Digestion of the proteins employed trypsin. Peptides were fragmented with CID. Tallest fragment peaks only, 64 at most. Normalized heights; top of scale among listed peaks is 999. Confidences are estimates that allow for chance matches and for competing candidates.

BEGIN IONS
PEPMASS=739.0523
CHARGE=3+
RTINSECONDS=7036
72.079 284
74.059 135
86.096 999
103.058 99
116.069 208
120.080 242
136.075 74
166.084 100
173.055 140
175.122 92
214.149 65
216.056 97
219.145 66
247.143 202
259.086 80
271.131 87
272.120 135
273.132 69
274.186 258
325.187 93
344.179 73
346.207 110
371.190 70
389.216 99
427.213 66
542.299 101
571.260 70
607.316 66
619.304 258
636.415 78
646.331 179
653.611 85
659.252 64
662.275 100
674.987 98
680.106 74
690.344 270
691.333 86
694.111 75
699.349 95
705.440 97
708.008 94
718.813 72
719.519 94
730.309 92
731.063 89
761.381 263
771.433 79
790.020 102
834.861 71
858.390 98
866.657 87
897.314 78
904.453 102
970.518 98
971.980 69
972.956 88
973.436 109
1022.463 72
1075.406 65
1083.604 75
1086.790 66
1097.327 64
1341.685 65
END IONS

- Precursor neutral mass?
  Computed: 2214.135 Da. Method: (m/z − 1.00728) × 3.

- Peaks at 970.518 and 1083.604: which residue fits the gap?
  gap=113.086; residue=leucine or isoleucine (L/I); residue mass=113.084

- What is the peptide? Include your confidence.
  1. FVVGGWPVGAIEELAATEDVR [0.99]

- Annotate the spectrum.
  86.096 [immonium L/I]; 72.079 [immonium V]; 690.344 [y6]; 761.381 [y7]; 274.186 [y2]; 619.304 [y5]; 120.080 [immonium F]; 247.143 [b2]; 646.331 [b6]; 74.059 [immonium T]; 346.207 [b3]; 389.216 [y3]; 970.518 [b10]; 325.187 [int(PVGA)]; 175.122 [y1]; 1083.604 [b11]; 371.190 [int(GAIE)]; 219.145 [a2]; 1341.685 [b13]

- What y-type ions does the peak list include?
  y1, y2, y3, y5, y6 and y7.

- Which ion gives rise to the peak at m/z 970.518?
  You are looking at b10 at m/z 970.518, which corresponds to the first 10 residues (FVVGGWPVGA), charge 1+.

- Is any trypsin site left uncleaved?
  Zero.